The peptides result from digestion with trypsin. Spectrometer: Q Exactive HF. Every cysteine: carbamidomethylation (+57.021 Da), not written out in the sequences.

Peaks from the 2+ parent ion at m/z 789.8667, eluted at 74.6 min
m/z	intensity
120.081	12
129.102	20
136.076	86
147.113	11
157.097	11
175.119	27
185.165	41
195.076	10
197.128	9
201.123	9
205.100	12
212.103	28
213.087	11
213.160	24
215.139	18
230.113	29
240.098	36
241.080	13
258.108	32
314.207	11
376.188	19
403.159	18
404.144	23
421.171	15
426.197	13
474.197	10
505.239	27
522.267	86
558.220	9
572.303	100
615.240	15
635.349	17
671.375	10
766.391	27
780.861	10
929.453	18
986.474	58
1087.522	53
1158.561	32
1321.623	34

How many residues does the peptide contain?
It has 13 residues.

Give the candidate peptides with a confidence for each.
QEYATGYMIPSYR, 0.99

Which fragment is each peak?
136.076 immonium Y
175.119 y1
230.113 a2
240.098 b2-H2O
241.080 b2-NH3
258.108 b2
403.159 b3-H2O
404.144 b3-NH3
421.171 b3
474.197 b4-H2O
505.239 y4-NH3
522.267 y4
635.349 y5
766.391 y6
780.861 precursor-H2O 2+
929.453 y7
986.474 y8
1087.522 y9
1158.561 y10
1321.623 y11

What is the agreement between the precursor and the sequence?
The deviation from the calculated m/z of 789.8665 is +0.3 ppm.

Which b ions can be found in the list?
b2 and b3.

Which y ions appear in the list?
y1, y4, y5, y6, y7, y8, y9, y10 and y11.